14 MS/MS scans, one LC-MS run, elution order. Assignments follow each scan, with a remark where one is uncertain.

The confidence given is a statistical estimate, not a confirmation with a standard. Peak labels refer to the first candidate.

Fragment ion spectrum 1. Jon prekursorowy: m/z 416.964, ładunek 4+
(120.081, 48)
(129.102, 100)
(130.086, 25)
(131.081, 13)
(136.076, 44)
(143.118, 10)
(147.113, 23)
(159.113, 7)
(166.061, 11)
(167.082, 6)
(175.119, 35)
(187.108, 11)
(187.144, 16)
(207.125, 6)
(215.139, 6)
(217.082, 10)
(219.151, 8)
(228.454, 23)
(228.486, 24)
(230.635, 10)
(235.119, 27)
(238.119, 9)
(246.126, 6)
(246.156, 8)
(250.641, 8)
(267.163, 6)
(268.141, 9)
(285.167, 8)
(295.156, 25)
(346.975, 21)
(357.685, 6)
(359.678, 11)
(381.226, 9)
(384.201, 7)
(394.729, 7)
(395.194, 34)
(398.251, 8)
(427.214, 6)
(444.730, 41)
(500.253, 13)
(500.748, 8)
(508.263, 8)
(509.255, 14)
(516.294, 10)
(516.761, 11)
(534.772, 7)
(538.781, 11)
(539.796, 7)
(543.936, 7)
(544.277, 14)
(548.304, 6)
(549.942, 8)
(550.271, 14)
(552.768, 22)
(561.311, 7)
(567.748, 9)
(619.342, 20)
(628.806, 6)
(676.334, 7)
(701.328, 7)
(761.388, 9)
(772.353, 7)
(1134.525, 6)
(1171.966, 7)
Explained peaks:
- 175.119: y(1)
- 230.635: y(3)++
- 295.156: y(4)++
- 359.678: y(5)++
- 395.194: y(6)++
- 444.730: y(7)++
- 509.255: y(8)++
- 552.768: y(9)++
- 285.167: b(2)
- 398.251: b(3)
- 561.311: b(4)
- 701.328: y(5)-NH3
- 772.353: y(6)-NH3
- 268.141: b(2)-NH3
- 381.226: b(3)-NH3
- 136.076: imm Y
Proposed peptide: QRLYSEVAEERER
Assignment confidence: high

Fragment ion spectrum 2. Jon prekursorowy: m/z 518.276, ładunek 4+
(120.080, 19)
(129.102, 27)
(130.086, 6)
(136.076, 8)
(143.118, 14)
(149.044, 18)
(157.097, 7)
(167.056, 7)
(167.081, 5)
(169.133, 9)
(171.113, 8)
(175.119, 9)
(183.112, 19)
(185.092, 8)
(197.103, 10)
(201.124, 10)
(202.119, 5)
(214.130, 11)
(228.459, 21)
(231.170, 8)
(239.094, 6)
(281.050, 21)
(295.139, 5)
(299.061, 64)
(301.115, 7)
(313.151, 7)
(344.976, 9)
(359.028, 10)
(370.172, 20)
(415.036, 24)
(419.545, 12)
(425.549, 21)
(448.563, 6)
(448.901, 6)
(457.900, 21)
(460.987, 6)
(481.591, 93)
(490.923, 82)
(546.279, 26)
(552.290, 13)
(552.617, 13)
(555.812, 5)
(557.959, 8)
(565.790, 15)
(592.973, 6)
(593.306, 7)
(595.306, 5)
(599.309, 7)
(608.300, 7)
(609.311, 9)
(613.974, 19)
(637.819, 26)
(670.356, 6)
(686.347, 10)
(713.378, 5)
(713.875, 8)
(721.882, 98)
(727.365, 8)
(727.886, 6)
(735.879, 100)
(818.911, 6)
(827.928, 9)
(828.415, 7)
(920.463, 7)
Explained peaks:
- 231.170: y(2)
- 214.130: b(2)
- 565.790: b(11)++
- 609.311: b(12)++
- 637.819: b(13)++
- 425.549: b(13)+++
- 686.347: b(14)++
- 457.900: b(14)+++
- 735.879: b(15)++
- 490.923: b(15)+++
- 827.928: b(17)++
- 552.290: b(17)+++
- 920.463: b(19)++
- 613.974: b(19)+++
- 197.103: b(2)-NH3
- 727.365: b(15)-NH3++
- 818.911: b(17)-H2O++
- 295.139: PSQ-H2O internal
- 313.151: PSQ internal
- 370.172: PSQG internal
Proposed peptide: GRPPRTPSGSHSGPVPSQGLV
Assignment confidence: fairly high

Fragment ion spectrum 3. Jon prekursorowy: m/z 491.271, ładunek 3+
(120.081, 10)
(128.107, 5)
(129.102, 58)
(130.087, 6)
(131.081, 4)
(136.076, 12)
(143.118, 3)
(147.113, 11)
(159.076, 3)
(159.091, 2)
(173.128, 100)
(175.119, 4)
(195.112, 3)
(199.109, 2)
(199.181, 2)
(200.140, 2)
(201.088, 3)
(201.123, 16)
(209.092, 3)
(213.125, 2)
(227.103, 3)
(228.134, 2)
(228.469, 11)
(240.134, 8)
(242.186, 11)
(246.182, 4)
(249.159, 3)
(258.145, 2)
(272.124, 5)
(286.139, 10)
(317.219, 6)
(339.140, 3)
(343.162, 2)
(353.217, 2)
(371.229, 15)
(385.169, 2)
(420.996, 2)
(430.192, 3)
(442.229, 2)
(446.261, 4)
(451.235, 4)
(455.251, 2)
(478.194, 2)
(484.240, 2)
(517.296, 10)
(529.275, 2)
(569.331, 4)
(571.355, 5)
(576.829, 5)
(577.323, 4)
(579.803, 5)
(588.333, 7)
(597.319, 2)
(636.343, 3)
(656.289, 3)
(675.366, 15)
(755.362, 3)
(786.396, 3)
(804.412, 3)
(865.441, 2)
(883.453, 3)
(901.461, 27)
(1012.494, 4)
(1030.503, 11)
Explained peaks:
- 147.113: y(1)
- 246.182: y(2)
- 317.219: y(3)
- 446.261: y(4)
- 517.296: y(5)
- 588.333: y(6)
- 675.366: y(7)
- 804.412: y(8)
- 901.461: y(9)
- 451.235: y(9)++
- 1030.503: y(10)
- 579.803: y(11)++
- 636.343: y(12)++
- 201.123: b(2)
- 129.102: y(1)-H2O
- 130.087: y(1)-NH3
- 786.396: y(8)-H2O
- 883.453: y(9)-H2O
- 442.229: y(9)-H2O++
- 1012.494: y(10)-H2O
- 173.128: a(2)
- 131.081: SA-CO internal
- 159.076: SA internal
- 199.109: EP-CO internal
- 201.088: AE internal
- 209.092: EP-H2O internal
- 227.103: EP internal
- 240.134: KE-H2O internal
- 242.186: IK internal
- 258.145: KE internal
- 272.124: AAE internal
- 343.162: AAEA internal
- 353.217: IKE-H2O internal
- 371.229: IKE internal
- 385.169: PESA internal
- 484.240: KEPE internal
Proposed peptide: SIIKEPESAAEAVK
Assignment confidence: high

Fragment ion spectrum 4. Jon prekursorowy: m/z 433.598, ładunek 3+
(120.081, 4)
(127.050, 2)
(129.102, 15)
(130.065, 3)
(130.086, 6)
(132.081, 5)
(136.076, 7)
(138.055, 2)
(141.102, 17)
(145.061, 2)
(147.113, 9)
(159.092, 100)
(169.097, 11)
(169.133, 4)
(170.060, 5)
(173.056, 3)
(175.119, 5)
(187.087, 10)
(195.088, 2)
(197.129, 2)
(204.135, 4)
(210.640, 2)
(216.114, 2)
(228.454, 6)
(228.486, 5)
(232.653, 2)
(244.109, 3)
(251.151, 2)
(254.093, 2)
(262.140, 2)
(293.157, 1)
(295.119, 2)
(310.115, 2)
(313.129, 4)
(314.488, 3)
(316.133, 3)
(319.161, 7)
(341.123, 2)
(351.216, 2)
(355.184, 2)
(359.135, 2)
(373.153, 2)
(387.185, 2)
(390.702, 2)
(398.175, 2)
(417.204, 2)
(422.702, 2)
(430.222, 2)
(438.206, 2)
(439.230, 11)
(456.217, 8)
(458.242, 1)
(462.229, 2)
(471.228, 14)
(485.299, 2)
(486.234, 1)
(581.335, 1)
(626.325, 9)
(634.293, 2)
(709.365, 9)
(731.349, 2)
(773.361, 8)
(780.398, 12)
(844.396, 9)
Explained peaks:
- 147.113: y(1)
- 204.135: y(2)
- 351.216: y(7)++
- 129.102: y(1)-H2O
- 130.086: y(1)-NH3
- 581.335: b(5)-NH3
Proposed peptide: KLRAELEAALGK
Assignment confidence: fairly high
Likely interfering peptide: DGWPAM[Oxidation]GIHGDK (3+, m/z 433.86): b(2) 173.056, y(2) 262.140, y(3) 319.161, b(3) 359.135, y(4) 456.217, y(6) 626.325, y(7) 773.361, y(8) 844.396

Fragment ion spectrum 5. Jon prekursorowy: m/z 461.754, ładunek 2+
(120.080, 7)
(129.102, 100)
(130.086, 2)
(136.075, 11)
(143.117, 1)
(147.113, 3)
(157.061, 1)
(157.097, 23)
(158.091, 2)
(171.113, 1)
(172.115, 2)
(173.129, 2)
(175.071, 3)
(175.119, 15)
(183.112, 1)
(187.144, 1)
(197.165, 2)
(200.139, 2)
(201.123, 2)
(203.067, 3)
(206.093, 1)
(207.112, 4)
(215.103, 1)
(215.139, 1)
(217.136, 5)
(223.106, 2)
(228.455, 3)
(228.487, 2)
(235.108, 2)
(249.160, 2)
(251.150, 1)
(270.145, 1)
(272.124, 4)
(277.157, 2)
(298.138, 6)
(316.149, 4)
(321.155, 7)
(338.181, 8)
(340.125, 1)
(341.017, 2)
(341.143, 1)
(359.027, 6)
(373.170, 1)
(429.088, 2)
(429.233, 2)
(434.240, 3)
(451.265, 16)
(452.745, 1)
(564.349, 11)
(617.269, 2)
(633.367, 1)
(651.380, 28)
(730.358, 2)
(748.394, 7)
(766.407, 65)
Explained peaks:
- 175.119: y(1)
- 338.181: y(2)
- 451.265: y(3)
- 564.349: y(4)
- 651.380: y(5)
- 766.407: y(6)
- 157.097: b(2)
- 272.124: b(3)
- 158.091: y(1)-NH3
- 321.155: y(2)-NH3
- 434.240: y(3)-NH3
- 633.367: y(5)-H2O
- 341.143: b(4)-H2O
- 129.102: a(2)
- 452.745: parent-H2O++
- 173.129: SL-CO internal
- 175.071: DS-CO internal
- 183.112: SL-H2O internal
- 201.123: SL internal
- 203.067: DS internal
- 215.103: VD internal
- 298.138: DSL-H2O internal
- 316.149: DSL internal
- 429.233: DSLL internal
- 136.075: imm Y
Proposed peptide: GVDSLLYR
Assignment confidence: high

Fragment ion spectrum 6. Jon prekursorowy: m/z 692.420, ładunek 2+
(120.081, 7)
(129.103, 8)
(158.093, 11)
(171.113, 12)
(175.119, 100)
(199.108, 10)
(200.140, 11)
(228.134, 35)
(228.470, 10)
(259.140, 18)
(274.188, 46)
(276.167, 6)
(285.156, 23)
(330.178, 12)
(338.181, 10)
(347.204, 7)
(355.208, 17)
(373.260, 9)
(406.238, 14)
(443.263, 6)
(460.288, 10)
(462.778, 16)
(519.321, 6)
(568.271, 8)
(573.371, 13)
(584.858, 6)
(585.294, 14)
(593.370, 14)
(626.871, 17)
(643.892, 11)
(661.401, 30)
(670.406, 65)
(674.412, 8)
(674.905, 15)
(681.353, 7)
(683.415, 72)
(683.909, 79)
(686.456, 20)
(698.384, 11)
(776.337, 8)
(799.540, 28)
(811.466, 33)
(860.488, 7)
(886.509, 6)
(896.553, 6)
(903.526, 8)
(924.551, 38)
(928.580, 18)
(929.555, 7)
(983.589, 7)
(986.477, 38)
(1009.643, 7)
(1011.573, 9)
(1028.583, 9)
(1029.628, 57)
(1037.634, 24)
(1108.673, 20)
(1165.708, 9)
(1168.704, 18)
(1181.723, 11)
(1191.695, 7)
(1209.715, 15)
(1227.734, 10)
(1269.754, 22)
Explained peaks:
- 175.119: y(1)
- 276.167: y(2)
- 1168.704: y(11)
- 584.858: y(11)++
- 443.263: b(4)
- 1108.673: b(11)
- 1209.715: b(12)
- 158.093: y(1)-NH3
- 259.140: y(2)-NH3
- 355.208: y(3)-H2O
- 924.551: y(9)-NH3
- 462.778: y(9)-NH3++
- 199.108: b(2)-NH3
- 1181.723: a(12)
- 683.415: parent-H2O++
- 683.909: parent-NH3++
- 228.134: VGA internal
- 285.156: QVG internal
Proposed peptide: KSQVGAIIITPTR
Assignment confidence: fairly high

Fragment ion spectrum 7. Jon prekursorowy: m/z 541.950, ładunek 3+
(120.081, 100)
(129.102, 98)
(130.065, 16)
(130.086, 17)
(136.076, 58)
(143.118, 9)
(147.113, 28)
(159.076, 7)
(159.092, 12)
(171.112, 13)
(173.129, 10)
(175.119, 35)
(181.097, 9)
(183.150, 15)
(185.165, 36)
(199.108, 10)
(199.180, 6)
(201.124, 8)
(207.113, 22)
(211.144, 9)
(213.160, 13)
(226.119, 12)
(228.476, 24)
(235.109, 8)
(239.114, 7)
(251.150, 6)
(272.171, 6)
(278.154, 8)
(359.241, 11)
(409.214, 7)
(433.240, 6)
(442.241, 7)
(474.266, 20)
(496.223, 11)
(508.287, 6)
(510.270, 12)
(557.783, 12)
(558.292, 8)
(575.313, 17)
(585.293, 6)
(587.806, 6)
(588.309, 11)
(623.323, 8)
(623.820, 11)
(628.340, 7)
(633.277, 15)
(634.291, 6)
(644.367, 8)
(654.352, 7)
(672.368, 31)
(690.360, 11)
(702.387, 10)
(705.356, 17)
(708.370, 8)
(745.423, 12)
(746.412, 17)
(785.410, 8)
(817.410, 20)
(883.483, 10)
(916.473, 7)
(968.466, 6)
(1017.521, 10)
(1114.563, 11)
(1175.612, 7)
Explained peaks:
- 147.113: y(1)
- 278.154: y(2)
- 496.223: y(4)
- 633.277: y(5)
- 817.410: y(7)
- 409.214: y(7)++
- 916.473: y(8)
- 1017.521: y(9)
- 1114.563: y(10)
- 557.783: y(10)++
- 510.270: b(4)
- 708.370: b(6)
- 129.102: y(1)-H2O
- 130.086: y(1)-NH3
- 690.360: b(6)-H2O
- 120.081: imm F
Proposed peptide: KFSFPTVALHSMMK
Assignment confidence: high
Likely interfering peptide: VLYASGFHTVADLAR (3+, m/z 540.62): y(1) 175.119, b(2) 213.160, y(3) 359.241, y(4) 474.266, y(6) 644.367, y(7) 745.423

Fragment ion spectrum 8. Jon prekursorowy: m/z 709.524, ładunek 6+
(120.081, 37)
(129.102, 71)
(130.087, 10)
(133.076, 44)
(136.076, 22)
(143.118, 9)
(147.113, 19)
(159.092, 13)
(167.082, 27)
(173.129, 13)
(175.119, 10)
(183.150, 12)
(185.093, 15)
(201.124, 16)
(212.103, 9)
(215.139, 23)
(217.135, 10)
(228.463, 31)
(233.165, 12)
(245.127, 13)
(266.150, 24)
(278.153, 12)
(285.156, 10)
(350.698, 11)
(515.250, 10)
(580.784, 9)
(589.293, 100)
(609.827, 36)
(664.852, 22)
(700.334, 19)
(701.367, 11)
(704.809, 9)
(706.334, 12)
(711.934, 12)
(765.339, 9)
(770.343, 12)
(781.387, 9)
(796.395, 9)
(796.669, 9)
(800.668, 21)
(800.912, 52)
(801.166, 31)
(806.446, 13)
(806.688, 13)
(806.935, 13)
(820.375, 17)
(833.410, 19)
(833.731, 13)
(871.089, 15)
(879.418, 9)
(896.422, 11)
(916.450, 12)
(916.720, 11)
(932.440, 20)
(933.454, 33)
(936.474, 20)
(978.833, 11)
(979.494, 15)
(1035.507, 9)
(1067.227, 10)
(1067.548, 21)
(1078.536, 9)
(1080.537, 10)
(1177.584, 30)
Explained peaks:
- 147.113: y(1)
- 350.698: y(5)++
- 664.852: y(11)++
- 871.089: y(22)+++
- 978.833: y(25)+++
- 285.156: b(3)
- 770.343: b(8)
- 129.102: y(1)-H2O
- 130.087: y(1)-NH3
- 136.076: imm Y
Proposed peptide: QGVGENGQPSVPPAPLLLAETTHKEEEDPTTTLDHRPYK
Assignment confidence: low

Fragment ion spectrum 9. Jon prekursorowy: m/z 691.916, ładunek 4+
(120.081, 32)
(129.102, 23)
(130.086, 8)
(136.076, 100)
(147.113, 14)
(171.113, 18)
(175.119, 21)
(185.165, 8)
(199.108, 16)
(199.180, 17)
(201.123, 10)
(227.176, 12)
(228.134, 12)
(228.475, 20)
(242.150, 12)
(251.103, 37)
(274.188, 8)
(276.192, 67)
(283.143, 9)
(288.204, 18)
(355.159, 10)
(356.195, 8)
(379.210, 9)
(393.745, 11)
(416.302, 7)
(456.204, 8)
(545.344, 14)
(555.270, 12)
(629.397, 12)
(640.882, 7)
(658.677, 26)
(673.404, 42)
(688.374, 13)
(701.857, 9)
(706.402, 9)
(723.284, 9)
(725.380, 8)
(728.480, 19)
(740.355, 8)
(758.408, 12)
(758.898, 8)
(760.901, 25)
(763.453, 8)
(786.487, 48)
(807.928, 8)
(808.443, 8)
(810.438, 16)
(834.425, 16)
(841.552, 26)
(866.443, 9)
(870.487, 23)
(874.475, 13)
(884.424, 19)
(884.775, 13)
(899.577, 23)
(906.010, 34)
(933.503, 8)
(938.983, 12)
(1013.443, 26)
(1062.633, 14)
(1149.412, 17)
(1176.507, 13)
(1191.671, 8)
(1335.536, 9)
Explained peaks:
- 147.113: y(1)
- 629.397: y(5)
- 841.552: y(7)
- 227.176: b(2)
- 640.882: b(11)++
- 706.402: b(12)++
- 870.487: b(15)++
- 906.010: b(16)++
- 129.102: y(1)-H2O
- 130.086: y(1)-NH3
- 199.180: a(2)
Proposed peptide: LLLQHAPLRTHMLTNAILVQQIIK
Assignment confidence: fairly high
Likely interfering peptide: TPEQVAEEEYLLQELRK (3+, m/z 692.36): b(2) 199.108, y(4) 545.344, y(5) 673.404, y(6) 786.487, b(9) 1013.443, y(8) 1062.633, b(10) 1176.507, y(9) 1191.671

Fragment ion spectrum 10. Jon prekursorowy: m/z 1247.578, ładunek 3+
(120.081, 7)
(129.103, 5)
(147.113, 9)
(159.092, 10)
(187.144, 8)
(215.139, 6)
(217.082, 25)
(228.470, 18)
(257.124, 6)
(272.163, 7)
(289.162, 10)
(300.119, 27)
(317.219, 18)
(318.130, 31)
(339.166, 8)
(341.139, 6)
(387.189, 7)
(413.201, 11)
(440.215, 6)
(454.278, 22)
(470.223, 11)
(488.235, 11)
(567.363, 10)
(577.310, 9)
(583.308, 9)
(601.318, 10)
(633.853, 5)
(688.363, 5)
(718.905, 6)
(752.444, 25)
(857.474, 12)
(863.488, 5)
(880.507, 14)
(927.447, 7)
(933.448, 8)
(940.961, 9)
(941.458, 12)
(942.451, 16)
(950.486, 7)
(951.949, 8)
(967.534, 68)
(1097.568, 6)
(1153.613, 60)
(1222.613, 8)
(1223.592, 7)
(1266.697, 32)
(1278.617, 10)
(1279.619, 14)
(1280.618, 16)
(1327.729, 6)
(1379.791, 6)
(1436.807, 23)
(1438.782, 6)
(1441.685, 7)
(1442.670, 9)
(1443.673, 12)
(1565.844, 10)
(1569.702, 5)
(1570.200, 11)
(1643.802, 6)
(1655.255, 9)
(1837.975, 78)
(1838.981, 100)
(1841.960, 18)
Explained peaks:
- 147.113: y(1)
- 317.219: y(3)
- 454.278: y(4)
- 567.363: y(5)
- 752.444: y(7)
- 880.507: y(8)
- 967.534: y(9)
- 1153.613: y(10)
- 577.310: y(10)++
- 1266.697: y(11)
- 633.853: y(11)++
- 1379.791: y(12)
- 1436.807: y(13)
- 718.905: y(13)++
- 1565.844: y(14)
- 217.082: b(2)
- 318.130: b(3)
- 488.235: b(5)
- 601.318: b(6)
- 129.103: y(1)-H2O
- 300.119: b(3)-H2O
- 413.201: b(4)-H2O
- 470.223: b(5)-H2O
- 583.308: b(6)-H2O
- 187.144: TL-CO internal
- 215.139: TL internal
- 272.163: TLG internal
- 387.189: DTLG internal
- 120.081: imm F
- 159.092: imm W
Proposed peptide: TDTLGLSCGVGSGNCSNSSSSNFEGLLWSQGQLHGLK
Assignment confidence: fairly high

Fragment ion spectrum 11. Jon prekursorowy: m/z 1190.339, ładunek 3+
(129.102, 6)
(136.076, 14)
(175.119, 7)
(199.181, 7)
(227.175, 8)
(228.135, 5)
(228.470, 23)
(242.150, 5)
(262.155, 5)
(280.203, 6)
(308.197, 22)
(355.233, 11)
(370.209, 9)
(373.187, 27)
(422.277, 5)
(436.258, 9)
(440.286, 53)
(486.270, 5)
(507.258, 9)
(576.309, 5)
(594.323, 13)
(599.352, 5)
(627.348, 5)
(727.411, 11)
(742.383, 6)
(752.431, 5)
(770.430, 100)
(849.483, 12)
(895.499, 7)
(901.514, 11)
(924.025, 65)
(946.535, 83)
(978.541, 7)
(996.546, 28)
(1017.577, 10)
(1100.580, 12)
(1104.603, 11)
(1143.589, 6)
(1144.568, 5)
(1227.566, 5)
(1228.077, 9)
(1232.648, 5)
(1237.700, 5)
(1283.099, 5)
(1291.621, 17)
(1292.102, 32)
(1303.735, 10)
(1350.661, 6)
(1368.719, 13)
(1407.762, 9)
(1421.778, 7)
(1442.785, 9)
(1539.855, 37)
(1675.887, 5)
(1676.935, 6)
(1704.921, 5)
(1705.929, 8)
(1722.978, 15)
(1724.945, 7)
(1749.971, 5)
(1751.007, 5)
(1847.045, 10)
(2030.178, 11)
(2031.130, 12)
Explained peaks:
- 440.286: y(4)
- 752.431: y(7)
- 849.483: y(8)
- 946.535: y(9)
- 1017.577: y(10)
- 1104.603: y(11)
- 1232.648: y(12)
- 1442.785: y(14)
- 1539.855: y(15)
- 770.430: y(15)++
- 1749.971: y(17)
- 1847.045: y(18)
- 924.025: y(18)++
- 1421.778: y(28)++
- 227.175: b(2)
- 355.233: b(3)
- 599.352: b(5)
- 727.411: b(6)
- 1722.978: b(16)
- 129.102: y(1)-H2O
- 422.277: y(4)-H2O
- 1704.921: b(16)-H2O
- 1705.929: b(16)-NH3
- 901.514: b(17)-H2O++
- 1303.735: b(25)-NH3++
- 199.181: a(2)
- 242.150: LQ internal
- 308.197: PPL internal
- 370.209: PGSK internal
- 373.187: QPF internal
- 436.258: PPLQ internal
- 486.270: LQPF internal
- 507.258: PPPSQ internal
- 594.323: PPLQSA internal
- 627.348: PPFLAT internal
Proposed peptide: LLQPFQPGSKPPFLATPPLPPLQSAPPPSQPPVK
Assignment confidence: fairly high

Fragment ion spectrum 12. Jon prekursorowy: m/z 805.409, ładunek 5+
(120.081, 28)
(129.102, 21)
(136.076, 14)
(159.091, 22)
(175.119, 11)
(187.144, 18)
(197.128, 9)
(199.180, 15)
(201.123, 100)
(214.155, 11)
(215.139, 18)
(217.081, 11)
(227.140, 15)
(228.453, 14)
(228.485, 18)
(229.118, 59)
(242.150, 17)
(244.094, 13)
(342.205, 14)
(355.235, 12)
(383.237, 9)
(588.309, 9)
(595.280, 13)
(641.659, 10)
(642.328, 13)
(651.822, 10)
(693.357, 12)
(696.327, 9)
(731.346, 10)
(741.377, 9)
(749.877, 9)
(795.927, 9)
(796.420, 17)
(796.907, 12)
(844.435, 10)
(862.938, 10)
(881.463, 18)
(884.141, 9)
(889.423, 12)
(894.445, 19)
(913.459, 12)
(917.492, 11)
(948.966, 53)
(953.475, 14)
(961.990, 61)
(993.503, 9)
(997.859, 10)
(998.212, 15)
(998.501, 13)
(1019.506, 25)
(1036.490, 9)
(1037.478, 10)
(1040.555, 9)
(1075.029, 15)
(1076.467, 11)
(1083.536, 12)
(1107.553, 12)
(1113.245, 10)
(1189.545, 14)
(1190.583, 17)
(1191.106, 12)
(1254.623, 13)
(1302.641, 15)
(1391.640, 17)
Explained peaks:
- 383.237: y(3)
- 894.445: y(7)
- 993.503: y(8)
- 1107.553: y(9)
- 1254.623: y(10)
- 862.938: y(14)++
- 913.459: y(15)++
- 961.990: y(16)++
- 641.659: y(16)+++
- 1019.506: y(17)++
- 1083.536: y(18)++
- 1190.583: y(20)++
- 229.118: b(2)
- 342.205: b(3)
- 1302.641: b(11)
- 651.822: b(11)++
- 129.102: y(1)-H2O
- 796.907: y(13)-H2O++
- 953.475: y(16)-NH3++
- 1075.029: y(18)-NH3++
- 201.123: a(2)
- 187.144: LT-CO internal
- 197.128: LT-H2O internal
- 214.155: LQ-CO internal
- 215.139: LT internal
- 217.081: TD internal
- 242.150: LQ internal
- 244.094: QD internal
- 731.346: PFSRQD internal
- 120.081: imm F
- 136.076: imm Y
Proposed peptide: DLLTDEPFSRQDIITLQDPTNLDKFNVSNFYHVK
Assignment confidence: fairly high

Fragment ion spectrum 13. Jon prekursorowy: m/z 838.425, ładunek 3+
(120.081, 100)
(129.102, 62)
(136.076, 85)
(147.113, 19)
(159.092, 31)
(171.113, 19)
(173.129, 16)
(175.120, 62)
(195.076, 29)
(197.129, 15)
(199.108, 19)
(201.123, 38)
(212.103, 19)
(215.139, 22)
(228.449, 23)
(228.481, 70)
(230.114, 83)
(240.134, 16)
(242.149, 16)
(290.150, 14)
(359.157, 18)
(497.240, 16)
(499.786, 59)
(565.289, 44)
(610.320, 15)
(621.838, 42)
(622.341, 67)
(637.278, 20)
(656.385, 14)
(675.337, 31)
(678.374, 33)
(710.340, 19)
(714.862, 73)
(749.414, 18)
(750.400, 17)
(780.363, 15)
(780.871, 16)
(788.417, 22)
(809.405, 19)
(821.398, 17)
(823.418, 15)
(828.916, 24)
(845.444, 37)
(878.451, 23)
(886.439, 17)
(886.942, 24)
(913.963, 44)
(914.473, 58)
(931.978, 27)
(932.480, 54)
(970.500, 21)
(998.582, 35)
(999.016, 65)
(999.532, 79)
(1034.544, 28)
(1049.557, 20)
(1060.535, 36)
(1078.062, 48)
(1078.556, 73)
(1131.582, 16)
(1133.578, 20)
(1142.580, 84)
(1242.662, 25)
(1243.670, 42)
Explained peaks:
- 175.120: y(1)
- 656.385: y(5)
- 998.582: y(7)
- 499.786: y(7)++
- 1242.662: y(9)
- 714.862: y(10)++
- 828.916: y(12)++
- 878.451: y(13)++
- 913.963: y(14)++
- 970.500: y(15)++
- 999.016: y(16)++
- 1034.544: y(17)++
- 1078.062: y(18)++
- 1142.580: y(19)++
- 230.114: b(2)
- 359.157: b(3)
- 1133.578: y(19)-H2O++
- 212.103: b(2)-H2O
- 242.149: AGL internal
- 159.092: imm W
- 1078.556: y(18)++ isotope
Proposed peptide: TQESAGLAVIDWEDWRPVWVR
Assignment confidence: high

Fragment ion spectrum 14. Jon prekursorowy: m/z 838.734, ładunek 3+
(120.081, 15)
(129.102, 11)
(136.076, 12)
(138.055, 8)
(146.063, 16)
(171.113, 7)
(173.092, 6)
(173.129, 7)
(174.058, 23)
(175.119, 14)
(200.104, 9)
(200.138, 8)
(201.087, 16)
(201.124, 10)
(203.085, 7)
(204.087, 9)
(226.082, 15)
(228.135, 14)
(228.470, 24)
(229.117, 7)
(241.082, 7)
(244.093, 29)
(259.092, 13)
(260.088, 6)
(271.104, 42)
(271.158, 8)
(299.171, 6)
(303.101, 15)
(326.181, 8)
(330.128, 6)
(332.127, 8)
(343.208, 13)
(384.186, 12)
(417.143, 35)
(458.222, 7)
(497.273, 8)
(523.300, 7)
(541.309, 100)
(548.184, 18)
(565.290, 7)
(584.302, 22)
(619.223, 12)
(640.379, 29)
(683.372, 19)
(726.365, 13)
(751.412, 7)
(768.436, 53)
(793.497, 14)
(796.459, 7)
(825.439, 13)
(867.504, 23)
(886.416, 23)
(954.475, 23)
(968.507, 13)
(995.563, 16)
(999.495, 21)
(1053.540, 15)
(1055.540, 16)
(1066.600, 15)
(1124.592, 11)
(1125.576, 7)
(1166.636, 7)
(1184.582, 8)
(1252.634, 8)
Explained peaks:
- 271.104: y(2)
- 384.186: y(3)
- 497.273: y(4)
- 584.302: y(5)
- 683.372: y(6)
- 796.459: y(7)
- 968.507: y(9)
- 1055.540: y(10)
- 1184.582: y(11)
- 201.124: b(2)
- 458.222: b(4)
- 886.416: b(8)
- 999.495: b(9)
- 173.129: a(2)
- 260.088: SGD internal
- 330.128: AEE internal
- 332.127: MAE internal
Proposed peptide: LSQELDEAIMAEESGDIVSLIHD
Assignment confidence: high

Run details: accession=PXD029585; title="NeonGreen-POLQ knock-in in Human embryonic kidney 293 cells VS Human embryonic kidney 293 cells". The analysed material came from Homo sapiens. Experimental condition: strain: HEK-293T; material: nuclear extract; extract: mNeonGreen-Trap immunoprecipitation. The peptides result from digestion with trypsin. The spectra come from Orbitrap Exploris 480, and fragmentation was by HCD.